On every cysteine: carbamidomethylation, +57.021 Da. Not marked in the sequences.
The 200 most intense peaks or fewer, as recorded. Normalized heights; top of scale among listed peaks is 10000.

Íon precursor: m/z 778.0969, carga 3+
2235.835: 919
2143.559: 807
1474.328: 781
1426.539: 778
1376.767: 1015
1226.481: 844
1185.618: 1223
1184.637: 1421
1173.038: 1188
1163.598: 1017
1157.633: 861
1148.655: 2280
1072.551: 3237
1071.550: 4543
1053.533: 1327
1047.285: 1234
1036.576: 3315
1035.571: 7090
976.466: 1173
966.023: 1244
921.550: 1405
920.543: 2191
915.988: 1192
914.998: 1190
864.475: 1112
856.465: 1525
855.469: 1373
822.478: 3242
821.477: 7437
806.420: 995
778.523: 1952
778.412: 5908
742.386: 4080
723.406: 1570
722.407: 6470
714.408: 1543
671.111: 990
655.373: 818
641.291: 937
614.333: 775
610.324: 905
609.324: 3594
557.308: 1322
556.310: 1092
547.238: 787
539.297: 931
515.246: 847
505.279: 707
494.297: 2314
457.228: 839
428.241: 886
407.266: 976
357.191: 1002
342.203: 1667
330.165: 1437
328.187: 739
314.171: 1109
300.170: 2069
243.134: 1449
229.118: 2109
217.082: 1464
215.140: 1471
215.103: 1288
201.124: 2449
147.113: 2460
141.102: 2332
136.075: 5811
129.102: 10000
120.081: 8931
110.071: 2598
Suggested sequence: IWGSLGQITDLLDVVLDSFIK (0.99)
Molecular formula: C109H174N24O32
Calculated mass: 2331.2726 Da
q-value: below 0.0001
Protein match: Neurofibromin (NF1, P21359)
Species: Homo sapiens
Neutral mass: 2331.269 Da
Residues the ladder does not order: I1-W2, S4-L5, F19-I20
Peak labels:
147.11	y1 +K
407.27	y3 +FI
494.30	y4 +S
609.32	y5 +D
722.41	y6 +L
821.48	y7 +V
920.54	y8 +V
1035.57	y9 +D
1148.66	y10 +L
1376.77	y12 +DL
300.17	b2 +IW
357.19	b3 +G
557.31	b5 +SL
614.33	b6 +G
742.39	b7 +Q
855.47	b8 +I
1071.55	b10 +TD
1184.64	b11 +L
129.10	y1-H2O
539.30	b5-H2O
1053.53	b10-H2O
201.12	internal SL
215.10	internal DV
215.14	internal IT
217.08	internal TD
229.12	internal DL
314.17	internal DVV
328.19	internal LDV
330.17	internal ITD
342.20	internal DLL
457.23	internal DLLD
120.08	Imm-F
610.32	y5 isotope
723.41	y6 isotope
822.48	y7 isotope
921.55	y8 isotope
1036.58	y9 isotope
1072.55	b10 isotope

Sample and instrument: Taxon: Homo sapiens. The enzyme used for digestion was trypsin. Peptide fragmentation: HCD.